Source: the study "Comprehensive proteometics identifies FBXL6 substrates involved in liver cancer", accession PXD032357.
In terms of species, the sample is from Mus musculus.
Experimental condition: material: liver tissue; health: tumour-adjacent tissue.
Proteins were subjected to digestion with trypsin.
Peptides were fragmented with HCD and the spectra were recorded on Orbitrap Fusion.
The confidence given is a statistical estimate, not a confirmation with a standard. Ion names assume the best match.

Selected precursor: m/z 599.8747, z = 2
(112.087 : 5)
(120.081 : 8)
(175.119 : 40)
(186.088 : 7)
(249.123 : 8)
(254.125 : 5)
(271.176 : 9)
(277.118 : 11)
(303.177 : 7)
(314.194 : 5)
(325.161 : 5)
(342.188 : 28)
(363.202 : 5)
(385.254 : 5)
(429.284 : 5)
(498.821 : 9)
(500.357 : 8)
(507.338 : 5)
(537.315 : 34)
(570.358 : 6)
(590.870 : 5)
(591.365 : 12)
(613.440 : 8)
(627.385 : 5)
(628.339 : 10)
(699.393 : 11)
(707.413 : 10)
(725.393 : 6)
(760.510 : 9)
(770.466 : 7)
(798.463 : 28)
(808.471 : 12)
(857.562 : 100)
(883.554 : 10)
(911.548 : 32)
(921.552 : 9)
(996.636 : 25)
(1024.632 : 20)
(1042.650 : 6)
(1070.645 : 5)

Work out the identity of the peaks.
R-NH3 immonium (112.087); F immonium (120.081); y1 (175.119); b2 (186.088); y2-NH3 (271.176); a3 (314.194); b3-NH3 (325.161); b3 (342.188); y7^2 (429.284); y8-NH3^2 (498.821); y4 (500.357); y8^2 (507.338); p-H2O^2 (590.870); p-NH3^2 (591.365); y5 (613.440); b6 (699.393); y6 (760.510); a7 (770.466); b7 (798.463); y7 (857.562); a8 (883.554); b8 (911.548); y8-NH3 (996.636); b9 (1024.632)

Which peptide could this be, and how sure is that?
{"ANRPFLVLIR": "99%"}

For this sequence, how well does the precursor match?
Calculated m/z: 599.8746; error: +0.2 ppm.